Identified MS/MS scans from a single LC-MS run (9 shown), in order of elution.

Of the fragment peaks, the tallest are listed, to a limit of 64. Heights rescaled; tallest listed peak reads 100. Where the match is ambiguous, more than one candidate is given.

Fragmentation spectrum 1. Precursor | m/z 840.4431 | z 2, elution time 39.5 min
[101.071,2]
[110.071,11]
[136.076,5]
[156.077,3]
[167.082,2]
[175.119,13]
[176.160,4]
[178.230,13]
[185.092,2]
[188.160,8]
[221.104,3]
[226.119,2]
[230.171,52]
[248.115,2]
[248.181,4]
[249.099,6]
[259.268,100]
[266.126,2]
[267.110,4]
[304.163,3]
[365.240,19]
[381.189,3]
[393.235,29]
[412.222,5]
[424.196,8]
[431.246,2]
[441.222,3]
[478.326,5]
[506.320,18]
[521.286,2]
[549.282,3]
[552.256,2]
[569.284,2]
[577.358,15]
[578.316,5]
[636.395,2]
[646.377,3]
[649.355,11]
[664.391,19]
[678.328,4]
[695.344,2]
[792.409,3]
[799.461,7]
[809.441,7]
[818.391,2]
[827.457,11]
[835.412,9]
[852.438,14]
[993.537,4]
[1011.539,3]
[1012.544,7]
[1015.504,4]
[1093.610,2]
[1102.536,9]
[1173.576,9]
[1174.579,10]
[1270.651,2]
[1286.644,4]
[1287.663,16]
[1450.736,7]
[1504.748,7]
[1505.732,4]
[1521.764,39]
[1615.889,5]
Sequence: (+229.16)-YLASYPSVQHER isolated at M+1
Reliability: 99%
Lower-ranked matches: none
Ion assignments:
101.071 → immonium Q
110.071 → immonium H
136.076 → immonium Y
167.082 → int PS-H2O
175.119 → y1
185.092 → int PS
230.171 → intact tag
249.099 → int HE-H2O
266.126 → int QH
267.110 → int HE
304.163 → y2
365.240 → a1
393.235 → b1
412.222 → int PSVQ
424.196 → y3-NH3
441.222 → y3
478.326 → a2
506.320 → b2
549.282 → int PSVQH
552.256 → y4-NH3
569.284 → y4
577.358 → b3
636.395 → a4
646.377 → b4-H2O
664.391 → b4
678.328 → int PSVQHE
799.461 → a5
809.441 → b5-H2O
827.457 → b5
835.412 → y7-NH3
852.438 → y7
993.537 → b7-H2O
1011.539 → b7
1012.544 → b7 M+1
1015.504 → y8
1102.536 → y9
1173.576 → y10
1174.579 → y10 M+1
1286.644 → y11

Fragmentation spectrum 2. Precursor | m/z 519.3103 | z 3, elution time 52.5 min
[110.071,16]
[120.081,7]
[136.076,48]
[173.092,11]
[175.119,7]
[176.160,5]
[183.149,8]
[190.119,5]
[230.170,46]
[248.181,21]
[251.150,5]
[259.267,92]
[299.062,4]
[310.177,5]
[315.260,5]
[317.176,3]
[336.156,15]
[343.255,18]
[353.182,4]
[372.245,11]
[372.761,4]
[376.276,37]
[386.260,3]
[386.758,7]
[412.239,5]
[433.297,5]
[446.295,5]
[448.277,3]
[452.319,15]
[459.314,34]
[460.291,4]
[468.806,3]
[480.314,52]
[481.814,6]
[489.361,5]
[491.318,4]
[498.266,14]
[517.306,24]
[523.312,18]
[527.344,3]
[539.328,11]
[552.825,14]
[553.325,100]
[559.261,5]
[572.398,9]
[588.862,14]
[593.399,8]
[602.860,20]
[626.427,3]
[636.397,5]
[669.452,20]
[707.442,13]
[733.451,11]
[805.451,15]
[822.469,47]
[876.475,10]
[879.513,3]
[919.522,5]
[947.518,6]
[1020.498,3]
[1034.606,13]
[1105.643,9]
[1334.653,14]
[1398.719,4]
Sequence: (+229.16)-LHINDPIM(+15.99)K(+229.16) isolated at M+1
Reliability: 99%
Lower-ranked matches: none
Ion assignments:
110.071 → immonium H
230.170 → intact tag
315.260 → a1
343.255 → b1
376.276 → y1
452.319 → a2
459.314 → y2-CH4SO
480.314 → b2
523.312 → y2
572.398 → y3-CH4SO
593.399 → b3
636.397 → y3
669.452 → y4-CH4SO
707.442 → b4
733.451 → y4
822.469 → b5
919.522 → b6

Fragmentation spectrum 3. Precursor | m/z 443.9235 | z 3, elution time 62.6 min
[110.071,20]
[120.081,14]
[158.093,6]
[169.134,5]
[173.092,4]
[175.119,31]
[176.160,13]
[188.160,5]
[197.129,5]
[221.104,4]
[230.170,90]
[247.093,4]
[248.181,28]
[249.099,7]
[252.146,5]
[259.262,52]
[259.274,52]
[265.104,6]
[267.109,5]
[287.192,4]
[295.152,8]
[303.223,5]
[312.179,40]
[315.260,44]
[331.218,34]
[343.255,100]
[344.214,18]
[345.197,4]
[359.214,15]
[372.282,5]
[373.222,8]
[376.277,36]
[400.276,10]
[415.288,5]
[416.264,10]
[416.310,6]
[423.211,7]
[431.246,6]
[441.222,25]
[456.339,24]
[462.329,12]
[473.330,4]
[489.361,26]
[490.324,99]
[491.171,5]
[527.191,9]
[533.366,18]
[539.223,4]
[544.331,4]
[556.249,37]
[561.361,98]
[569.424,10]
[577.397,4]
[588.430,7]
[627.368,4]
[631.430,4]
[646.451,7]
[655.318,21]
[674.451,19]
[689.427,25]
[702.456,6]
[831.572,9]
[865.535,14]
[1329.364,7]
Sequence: (+229.16)-IFALVDEHR isolated at M+1
Reliability: 99%
Lower-ranked matches: none
Ion assignments:
110.071 → immonium H
120.081 → immonium F
158.093 → y1-NH3
175.119 → y1
230.170 → intact tag
249.099 → int EH-H2O
267.109 → int EH
295.152 → y2-NH3
312.179 → y2
315.260 → a1
343.255 → b1
423.211 → y3-H2O
441.222 → y3
462.329 → a2
490.324 → b2
533.366 → a3
539.223 → y4-NH3
556.249 → y4
561.361 → b3
646.451 → a4
655.318 → y5
674.451 → b4

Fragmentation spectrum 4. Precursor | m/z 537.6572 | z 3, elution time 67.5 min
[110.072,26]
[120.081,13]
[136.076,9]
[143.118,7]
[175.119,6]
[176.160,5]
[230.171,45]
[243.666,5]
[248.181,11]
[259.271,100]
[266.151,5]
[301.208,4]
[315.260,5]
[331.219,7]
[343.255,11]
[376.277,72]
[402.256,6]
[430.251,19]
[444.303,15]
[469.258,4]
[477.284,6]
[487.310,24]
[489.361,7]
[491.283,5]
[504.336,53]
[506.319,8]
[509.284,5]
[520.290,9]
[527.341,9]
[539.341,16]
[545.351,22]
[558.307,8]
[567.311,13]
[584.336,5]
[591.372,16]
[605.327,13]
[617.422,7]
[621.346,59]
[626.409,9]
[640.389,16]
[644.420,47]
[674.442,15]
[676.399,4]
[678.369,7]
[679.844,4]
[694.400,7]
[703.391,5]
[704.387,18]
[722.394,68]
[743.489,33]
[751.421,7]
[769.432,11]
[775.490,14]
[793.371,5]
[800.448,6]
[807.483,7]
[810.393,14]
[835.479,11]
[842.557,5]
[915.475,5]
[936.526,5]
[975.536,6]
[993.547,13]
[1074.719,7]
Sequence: (+229.16)-LYDTITGIQK(+229.16) isolated at M+1
Reliability: 99%
Lower-ranked matches: none
Ion assignments:
136.076 → immonium Y
230.171 → intact tag
315.260 → a1
343.255 → b1
376.277 → y1
487.310 → y2-NH3
504.336 → y2
506.319 → b2
617.422 → y3
621.346 → b3
674.442 → y4
694.400 → a4
704.387 → b4-H2O
722.394 → b4
775.490 → y5
807.483 → a5
835.479 → b5
936.526 → b6
975.536 → b7-H2O
993.547 → b7

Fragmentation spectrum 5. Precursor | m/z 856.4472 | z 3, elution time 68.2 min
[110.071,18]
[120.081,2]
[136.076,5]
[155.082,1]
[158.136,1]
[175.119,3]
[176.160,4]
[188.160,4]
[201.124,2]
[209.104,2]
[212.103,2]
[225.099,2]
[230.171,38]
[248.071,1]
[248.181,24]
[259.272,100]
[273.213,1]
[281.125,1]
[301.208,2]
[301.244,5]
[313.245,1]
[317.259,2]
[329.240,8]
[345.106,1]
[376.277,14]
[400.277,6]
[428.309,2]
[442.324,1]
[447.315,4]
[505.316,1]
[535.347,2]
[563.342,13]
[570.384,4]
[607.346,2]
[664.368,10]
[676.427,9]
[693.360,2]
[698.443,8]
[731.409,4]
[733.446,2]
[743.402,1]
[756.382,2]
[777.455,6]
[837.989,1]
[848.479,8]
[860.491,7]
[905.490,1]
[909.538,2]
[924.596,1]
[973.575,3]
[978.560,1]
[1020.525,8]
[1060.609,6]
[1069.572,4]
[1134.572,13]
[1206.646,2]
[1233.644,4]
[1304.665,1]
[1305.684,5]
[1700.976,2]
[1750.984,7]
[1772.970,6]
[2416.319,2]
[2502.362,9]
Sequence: (+229.16)-VAYIGDGN(+0.98)NVAHSLM(+15.99)IGC(+57.02)AK(+229.16) isolated at M+2
Reliability: 85%
Lower-ranked matches: none
Ion assignments:
110.071 → immonium H
136.076 → immonium Y
230.171 → intact tag
301.244 → a1
329.240 → b1
345.106 → int GDGN(+0.98)
376.277 → y1
400.277 → b2
447.315 → y2
535.347 → a3
563.342 → b3
607.346 → y3
664.368 → y4
676.427 → b4
733.446 → b5
756.382 → b13-NH3++
777.455 → y5
848.479 → b6
860.491 → y6-CH4SO
905.490 → b7
973.575 → y7-CH4SO
1020.525 → b8
1060.609 → y8-CH4SO
1134.572 → b9
1233.644 → b10
1304.665 → b11

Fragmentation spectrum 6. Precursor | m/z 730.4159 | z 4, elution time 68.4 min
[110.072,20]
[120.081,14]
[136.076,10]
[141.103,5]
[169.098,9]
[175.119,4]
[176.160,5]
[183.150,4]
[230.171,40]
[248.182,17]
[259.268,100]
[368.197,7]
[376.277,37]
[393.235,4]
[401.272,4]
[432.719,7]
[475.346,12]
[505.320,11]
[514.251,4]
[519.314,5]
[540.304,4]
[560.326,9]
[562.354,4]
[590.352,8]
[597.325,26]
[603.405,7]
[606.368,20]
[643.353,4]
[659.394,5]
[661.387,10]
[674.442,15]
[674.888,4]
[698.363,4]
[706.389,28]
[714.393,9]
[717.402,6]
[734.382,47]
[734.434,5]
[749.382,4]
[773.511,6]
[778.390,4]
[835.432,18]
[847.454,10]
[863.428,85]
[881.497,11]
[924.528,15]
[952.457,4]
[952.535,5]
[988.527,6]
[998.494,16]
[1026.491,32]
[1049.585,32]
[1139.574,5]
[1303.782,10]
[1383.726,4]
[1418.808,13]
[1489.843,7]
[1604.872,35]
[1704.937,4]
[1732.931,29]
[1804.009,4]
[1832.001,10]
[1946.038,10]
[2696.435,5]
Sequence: (+229.16)-AAFAAADVK(+229.16)DADQVNQAVAQVK(+229.16) isolated at M+1
Reliability: 98%
Lower-ranked matches: none
Ion assignments:
120.081 → immonium F
230.171 → intact tag
376.277 → y1
475.346 → y2
519.314 → b3
562.354 → a4
590.352 → b4
603.405 → y3
661.387 → b5
674.442 → y4
706.389 → y11-NH3++
773.511 → y5
847.454 → b7
1303.782 → b9
1418.808 → b10
1489.843 → b11
1604.872 → b12
1704.937 → a13
1732.931 → b13
1804.009 → a14
1832.001 → b14
1946.038 → b15

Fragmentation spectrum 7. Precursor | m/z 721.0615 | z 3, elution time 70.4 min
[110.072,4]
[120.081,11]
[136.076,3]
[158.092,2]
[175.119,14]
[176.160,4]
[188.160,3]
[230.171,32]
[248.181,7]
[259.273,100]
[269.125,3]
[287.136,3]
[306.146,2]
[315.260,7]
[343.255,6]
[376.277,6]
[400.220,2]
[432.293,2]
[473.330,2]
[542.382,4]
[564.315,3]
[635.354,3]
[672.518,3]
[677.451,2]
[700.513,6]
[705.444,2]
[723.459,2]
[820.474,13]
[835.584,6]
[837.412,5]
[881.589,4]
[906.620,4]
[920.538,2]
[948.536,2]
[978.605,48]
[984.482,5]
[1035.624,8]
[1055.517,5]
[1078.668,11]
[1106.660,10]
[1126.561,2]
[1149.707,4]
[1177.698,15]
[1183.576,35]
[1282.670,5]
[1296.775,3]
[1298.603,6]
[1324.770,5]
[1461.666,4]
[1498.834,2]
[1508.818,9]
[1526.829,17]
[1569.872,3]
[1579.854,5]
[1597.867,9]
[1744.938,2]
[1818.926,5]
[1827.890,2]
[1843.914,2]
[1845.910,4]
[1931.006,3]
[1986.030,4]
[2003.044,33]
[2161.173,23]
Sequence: (+229.16)-IK(+229.16)YN(+0.98)GAAFDSAFIER
Reliability: 99%
Lower-ranked matches: none
Ion assignments:
120.081 → immonium F
136.076 → immonium Y
158.092 → y1-NH3
175.119 → y1
230.171 → intact tag
287.136 → y2-NH3
306.146 → int SAF
315.260 → a1
343.255 → b1
400.220 → y3-NH3
432.293 → b3++
564.315 → y4
635.354 → y5
672.518 → a2
700.513 → b2
835.584 → a3
837.412 → y7
978.605 → b4
984.482 → y8
1035.624 → b5
1055.517 → y9
1078.668 → a6
1106.660 → b6
1126.561 → y10
1149.707 → a7
1177.698 → b7
1183.576 → y11
1296.775 → a8
1298.603 → y12
1324.770 → b8
1461.666 → y13
1498.834 → a10
1508.818 → b10-H2O
1526.829 → b10
1569.872 → a11
1579.854 → b11-H2O
1597.867 → b11
1744.938 → b12
1818.926 → y14
2161.173 → precursor

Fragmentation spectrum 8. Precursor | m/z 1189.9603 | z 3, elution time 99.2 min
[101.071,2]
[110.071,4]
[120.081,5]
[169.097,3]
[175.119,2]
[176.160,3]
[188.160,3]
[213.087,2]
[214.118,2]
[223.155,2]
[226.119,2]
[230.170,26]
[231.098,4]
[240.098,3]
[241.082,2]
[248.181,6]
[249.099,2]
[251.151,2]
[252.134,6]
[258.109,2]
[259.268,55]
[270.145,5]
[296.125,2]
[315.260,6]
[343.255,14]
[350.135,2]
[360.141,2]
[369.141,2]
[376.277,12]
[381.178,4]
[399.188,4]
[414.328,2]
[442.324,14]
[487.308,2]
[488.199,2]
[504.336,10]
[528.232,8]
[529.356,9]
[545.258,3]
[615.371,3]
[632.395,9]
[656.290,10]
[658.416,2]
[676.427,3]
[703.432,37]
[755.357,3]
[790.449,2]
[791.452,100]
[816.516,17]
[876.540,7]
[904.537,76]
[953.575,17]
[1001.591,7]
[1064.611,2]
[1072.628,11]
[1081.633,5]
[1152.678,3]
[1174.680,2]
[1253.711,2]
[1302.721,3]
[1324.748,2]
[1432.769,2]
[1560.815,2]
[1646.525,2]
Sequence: (+229.16)-LVSFDIPATEEQVFTTSM(+15.99)ATAQHIAQQK(+229.16) isolated at M+2
Reliability: 90%
Lower-ranked matches: (+229.16)-LVSFDIPATEEQ(+0.98)VFTTSM(+15.99)ATAQHIAQQK(+229.16) isolated at M+1 (confidence 10%)
A deamidated peptide is hard to tell from a heavier isotope of the unmodified one.
Ion assignments (top candidate):
101.071 → immonium Q
110.071 → immonium H
120.081 → immonium F
169.097 → int PA
213.087 → int TE-H2O
223.155 → int HI-CO
230.170 → intact tag
231.098 → int TE
240.098 → int EQ-H2O
251.151 → int HI
252.134 → int PAT-H2O
258.109 → int EQ
270.145 → int PAT
315.260 → a1
343.255 → b1
350.135 → int SFD
360.141 → int TEE
376.277 → y1
399.188 → int PATE
414.328 → a2
442.324 → b2
487.308 → y2-NH3
488.199 → int TEEQ
504.336 → y2
528.232 → int PATEE
529.356 → b3
615.371 → y3-NH3
632.395 → y3
656.290 → int PATEEQ
658.416 → b4-H2O
676.427 → b4
703.432 → y4
791.452 → b5
816.516 → y5
876.540 → a6
904.537 → b6
953.575 → y6
1001.591 → b7
1064.611 → y7-NH3
1072.628 → b8
1081.633 → y7
1152.678 → y8
1253.711 → y9
1302.721 → b10
1324.748 → y10

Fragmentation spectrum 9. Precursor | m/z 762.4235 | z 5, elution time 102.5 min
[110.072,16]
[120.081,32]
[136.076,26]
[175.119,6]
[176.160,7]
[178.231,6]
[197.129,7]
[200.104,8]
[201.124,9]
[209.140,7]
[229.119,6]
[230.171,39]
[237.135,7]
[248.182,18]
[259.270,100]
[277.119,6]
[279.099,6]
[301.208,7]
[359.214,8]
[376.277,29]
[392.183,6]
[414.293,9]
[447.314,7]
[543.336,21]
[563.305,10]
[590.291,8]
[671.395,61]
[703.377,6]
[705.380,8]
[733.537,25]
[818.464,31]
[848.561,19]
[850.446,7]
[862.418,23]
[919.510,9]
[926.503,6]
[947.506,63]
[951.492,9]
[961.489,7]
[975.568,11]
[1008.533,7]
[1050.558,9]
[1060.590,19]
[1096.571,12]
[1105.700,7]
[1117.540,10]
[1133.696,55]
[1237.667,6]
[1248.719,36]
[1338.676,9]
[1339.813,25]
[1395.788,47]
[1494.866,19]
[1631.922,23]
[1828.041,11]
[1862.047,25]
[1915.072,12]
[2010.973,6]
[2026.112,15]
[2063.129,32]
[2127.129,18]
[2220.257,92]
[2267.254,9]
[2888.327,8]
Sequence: (+229.16)-ALEQFELYDLAQIQSPVHVFN(+0.98)GLDDK(+229.16)K(+229.16) isolated at M+2
Reliability: 90%
Lower-ranked matches: none
Ion assignments:
110.072 → immonium H
120.081 → immonium F
136.076 → immonium Y
197.129 → int PV
200.104 → int AQ
201.124 → int DL-CO
209.140 → int VH-CO
229.119 → int DL
230.171 → intact tag
237.135 → int VH
277.119 → int FE
279.099 → int YD
301.208 → b1
376.277 → y1
392.183 → int LYD
414.293 → b2
543.336 → b3
671.395 → b4
733.537 → y2
818.464 → b5
848.561 → y3
919.510 → a6
947.506 → b6
1060.590 → b7
1133.696 → y6
1248.719 → y7
1338.676 → b9
1395.788 → y8
1494.866 → y9
1631.922 → y10
1828.041 → y12
1915.072 → y13
2026.112 → y14-NH3
2267.254 → y16-NH3

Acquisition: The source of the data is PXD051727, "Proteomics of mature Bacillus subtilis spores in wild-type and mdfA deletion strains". Sample: Bacillus subtilis PY79. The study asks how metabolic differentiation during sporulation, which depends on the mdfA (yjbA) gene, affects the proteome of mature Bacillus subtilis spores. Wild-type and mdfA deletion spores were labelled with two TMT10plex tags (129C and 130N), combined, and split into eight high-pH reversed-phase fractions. Sample details: strain: PY79; material: mature spores; extract: high pH reversed-phase peptide fraction; fraction: 5. The digesting enzyme was trypsin. MS/MS acquired on Orbitrap Fusion.